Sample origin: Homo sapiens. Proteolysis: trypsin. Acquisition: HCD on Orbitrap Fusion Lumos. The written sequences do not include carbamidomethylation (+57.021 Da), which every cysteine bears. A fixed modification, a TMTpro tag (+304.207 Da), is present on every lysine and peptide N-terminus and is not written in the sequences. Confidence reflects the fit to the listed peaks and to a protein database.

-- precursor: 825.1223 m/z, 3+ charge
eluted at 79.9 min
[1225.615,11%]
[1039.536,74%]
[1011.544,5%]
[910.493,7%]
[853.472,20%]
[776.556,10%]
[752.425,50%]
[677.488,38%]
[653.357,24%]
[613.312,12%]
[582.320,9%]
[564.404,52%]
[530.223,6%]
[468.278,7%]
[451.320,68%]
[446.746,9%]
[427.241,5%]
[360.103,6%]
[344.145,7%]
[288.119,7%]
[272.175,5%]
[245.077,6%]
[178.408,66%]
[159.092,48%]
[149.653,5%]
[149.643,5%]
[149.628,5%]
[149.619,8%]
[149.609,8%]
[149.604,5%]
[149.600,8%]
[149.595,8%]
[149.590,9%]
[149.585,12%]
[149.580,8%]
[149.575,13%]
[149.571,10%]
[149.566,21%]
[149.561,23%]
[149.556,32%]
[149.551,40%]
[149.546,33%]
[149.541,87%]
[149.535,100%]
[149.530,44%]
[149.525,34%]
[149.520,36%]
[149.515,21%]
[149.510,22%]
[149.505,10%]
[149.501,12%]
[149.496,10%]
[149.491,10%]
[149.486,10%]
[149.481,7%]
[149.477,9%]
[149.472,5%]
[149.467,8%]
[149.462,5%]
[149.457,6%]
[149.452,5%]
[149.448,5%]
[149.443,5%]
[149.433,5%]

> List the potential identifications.
YNAVTGEWLDDEVLIK - 0.99

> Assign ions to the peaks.
451.320 is y1 +K | 564.404 is y2 +I | 677.488 is y3 +L | 776.556 is y4 +V | 468.278 is b1 +Y | 582.320 is b2 +N | 653.357 is b3 +A | 752.425 is b4 +V | 853.472 is b5 +T | 910.493 is b6 +G | 1039.536 is b7 +E | 1225.615 is b8 +W | 1011.544 is a7 | 288.119 is internal TGE | 344.145 is internal LDD | 360.103 is internal DDE | 530.223 is internal WLDD | 159.092 is Imm-W

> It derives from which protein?
Eukaryotic elongation factor 2 kinase (EEF2K, O00418), residues 117 to 132.

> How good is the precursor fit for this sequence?
Compared with the calculated m/z (825.1205), the error amounts to +2.2 ppm.